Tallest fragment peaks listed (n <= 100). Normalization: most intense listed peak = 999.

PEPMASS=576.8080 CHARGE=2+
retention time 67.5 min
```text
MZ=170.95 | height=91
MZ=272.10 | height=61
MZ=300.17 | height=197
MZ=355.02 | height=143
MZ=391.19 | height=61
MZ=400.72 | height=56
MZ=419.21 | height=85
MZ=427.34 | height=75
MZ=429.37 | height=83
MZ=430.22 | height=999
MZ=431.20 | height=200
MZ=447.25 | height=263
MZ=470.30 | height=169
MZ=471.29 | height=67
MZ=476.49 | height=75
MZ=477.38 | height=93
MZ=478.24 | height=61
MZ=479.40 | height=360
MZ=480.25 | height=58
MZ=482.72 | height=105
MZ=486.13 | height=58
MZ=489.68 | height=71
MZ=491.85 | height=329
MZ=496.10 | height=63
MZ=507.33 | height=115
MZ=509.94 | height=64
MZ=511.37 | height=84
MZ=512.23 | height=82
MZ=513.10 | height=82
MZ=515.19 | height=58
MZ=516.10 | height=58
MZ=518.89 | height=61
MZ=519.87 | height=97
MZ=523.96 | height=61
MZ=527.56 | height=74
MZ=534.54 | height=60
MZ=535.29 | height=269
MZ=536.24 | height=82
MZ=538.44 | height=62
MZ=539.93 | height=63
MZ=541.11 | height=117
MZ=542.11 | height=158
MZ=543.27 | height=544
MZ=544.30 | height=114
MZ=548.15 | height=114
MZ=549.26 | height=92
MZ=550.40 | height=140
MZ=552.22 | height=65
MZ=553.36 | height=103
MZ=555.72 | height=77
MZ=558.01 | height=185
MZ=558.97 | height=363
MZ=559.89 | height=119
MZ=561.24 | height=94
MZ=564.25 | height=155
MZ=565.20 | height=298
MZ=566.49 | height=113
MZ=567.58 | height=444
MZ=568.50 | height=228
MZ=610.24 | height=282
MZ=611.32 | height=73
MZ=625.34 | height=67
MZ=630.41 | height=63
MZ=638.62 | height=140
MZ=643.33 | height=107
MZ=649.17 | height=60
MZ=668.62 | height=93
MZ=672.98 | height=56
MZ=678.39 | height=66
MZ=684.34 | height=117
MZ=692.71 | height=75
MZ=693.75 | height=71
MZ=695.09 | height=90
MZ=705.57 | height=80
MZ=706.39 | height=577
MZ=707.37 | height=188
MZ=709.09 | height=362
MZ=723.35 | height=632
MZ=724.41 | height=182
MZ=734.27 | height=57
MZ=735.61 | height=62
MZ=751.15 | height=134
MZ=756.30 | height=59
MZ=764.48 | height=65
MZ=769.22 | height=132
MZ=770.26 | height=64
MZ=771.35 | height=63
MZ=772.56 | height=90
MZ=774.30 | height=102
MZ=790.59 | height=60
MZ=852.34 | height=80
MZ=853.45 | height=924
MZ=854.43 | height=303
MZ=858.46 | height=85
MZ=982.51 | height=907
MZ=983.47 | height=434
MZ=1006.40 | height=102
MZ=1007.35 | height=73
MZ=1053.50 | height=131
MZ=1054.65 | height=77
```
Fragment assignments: y3 at 430.22, y4 at 543.27, y5 at 706.39, y6 at 853.45, y6++ at 427.34, y7 at 982.51, y7++ at 491.85, y8 at 1053.50, b3 at 300.17, b4 at 447.25, b5 at 610.24, b6 at 723.35, b8 at 1006.40, precursor-H2O++ at 567.58, y3 M+1 at 431.20, y4 M+1 at 544.30, b5 M+1 at 611.32, y5 M+1 at 707.37, b6 M+1 at 724.41, y6 M+1 at 854.43, y7 M+1 at 983.47, b8 M+1 at 1007.35, y8 M+1 at 1054.65
ID: VAEFYLPWK, 0.99
Modified residues: none
Theoretical neutral mass: 1151.6015 Da
Mass error: -0.1 ppm
Backbone bonds with an ion: 7 of 8
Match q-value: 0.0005
Stretches of unproven order: P7-W8

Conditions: Cleaved with trypsin. Tandem mass spectra were obtained by CID. Fragment masses are of low resolution, good to about 0.5 m/z.